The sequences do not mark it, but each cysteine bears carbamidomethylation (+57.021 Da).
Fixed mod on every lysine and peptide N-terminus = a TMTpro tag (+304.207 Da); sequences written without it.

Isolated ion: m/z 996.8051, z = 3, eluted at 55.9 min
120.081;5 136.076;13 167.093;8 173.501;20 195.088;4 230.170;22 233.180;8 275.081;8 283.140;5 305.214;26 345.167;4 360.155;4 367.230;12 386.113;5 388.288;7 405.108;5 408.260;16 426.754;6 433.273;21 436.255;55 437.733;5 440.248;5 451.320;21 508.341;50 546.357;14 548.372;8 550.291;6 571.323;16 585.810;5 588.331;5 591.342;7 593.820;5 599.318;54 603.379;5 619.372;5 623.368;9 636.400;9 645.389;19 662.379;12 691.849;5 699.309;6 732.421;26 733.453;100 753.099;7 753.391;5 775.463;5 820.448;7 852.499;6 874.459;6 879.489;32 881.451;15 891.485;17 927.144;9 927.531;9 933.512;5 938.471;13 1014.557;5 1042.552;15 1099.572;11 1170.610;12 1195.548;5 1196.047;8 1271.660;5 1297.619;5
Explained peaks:
y1 +K	451.320
y2 +G	508.341
y3 +Q	636.400
y4 +P	733.453
y4^2+	367.230
y6 +GH	927.531
y8^2+ +CV	593.820
y19^2+	1195.548
b1 +M	436.255
b2 +Y	599.318
b4 +PG	753.391
b5 +Q	881.451
b6 +G	938.471
b9 +PFD	1297.619
y3-17	619.372
a1	408.260
a2	571.323
internal-GH-28	167.093
internal-GH	195.088
internal-PGQ	283.140
internal-PFD	360.155
internal-CED	405.108
immonium F	120.081
immonium Y	136.076
intact tag	305.214
y19^2+ M+1	1196.047
Suggested sequence: MYPGQGPFDTCEDCVGHPQGK
Match confidence: confident
Formula: C116[13C]14H196N30[15N]4O40S3; Calculated mass: 2987.3861 Da; Precursor error: +2.5 ppm; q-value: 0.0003; From protein: Disks large-associated protein 3 (Dlgap3, P97838); Residues: 93-113; Organism: Rattus norvegicus; Neutral mass: 2987.393 Da; Order taken from the database: P3-G4, P7-D9, T10-D13, C14-V15, G16-H17

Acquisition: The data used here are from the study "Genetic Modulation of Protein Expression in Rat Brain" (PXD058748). The specimen is from Rattus norvegicus. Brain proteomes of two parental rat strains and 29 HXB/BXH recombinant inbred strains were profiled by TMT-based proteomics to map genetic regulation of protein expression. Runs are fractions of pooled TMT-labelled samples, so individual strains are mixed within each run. The sample: material: whole brain. Digestion was done with trypsin. The peptide ions were fragmented by HCD; the mass spectrometer was Orbitrap Fusion.